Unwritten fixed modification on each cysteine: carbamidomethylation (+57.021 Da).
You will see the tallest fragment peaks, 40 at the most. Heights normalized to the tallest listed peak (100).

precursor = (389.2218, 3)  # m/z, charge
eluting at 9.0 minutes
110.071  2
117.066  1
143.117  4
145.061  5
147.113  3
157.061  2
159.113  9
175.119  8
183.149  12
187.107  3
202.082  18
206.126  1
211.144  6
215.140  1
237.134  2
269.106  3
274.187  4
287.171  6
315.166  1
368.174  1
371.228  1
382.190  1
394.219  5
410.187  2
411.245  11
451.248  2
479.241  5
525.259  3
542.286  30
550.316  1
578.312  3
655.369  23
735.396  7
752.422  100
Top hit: VSGGLPLMHVR (firm)
Molecular formula: C51H88N16O13S; Error: -0.2 ppm; Matched intensity: 92%; Cleavages seen: 7 of 10; Observed mass: 1164.644 Da; Order taken from the database: V1-S2, G3-L5
Assigned peaks:
y6 752.422
y4 542.286
y5 655.369
int SGG 202.082
int LP-CO 183.149
y3 411.245
a2 159.113
y1 175.119
y6-NH3 735.396
int LP 211.144
int SG 145.061
y3-NH3 394.219
int PLMH 479.241
y2 274.187
int PLMHV 578.312
b2 187.107
int MH 269.106
y4-NH3 525.259
immonium H 110.071
int HV 237.134
int SGGL 315.166
y3 2+ 206.126
int LMH 382.190
int MHV 368.174
int SG-CO 117.066

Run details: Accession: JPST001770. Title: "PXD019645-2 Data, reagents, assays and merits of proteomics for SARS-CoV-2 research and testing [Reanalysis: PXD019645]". The proteins were cleaved with trypsin. Instrument of acquisition: Orbitrap Fusion Lumos.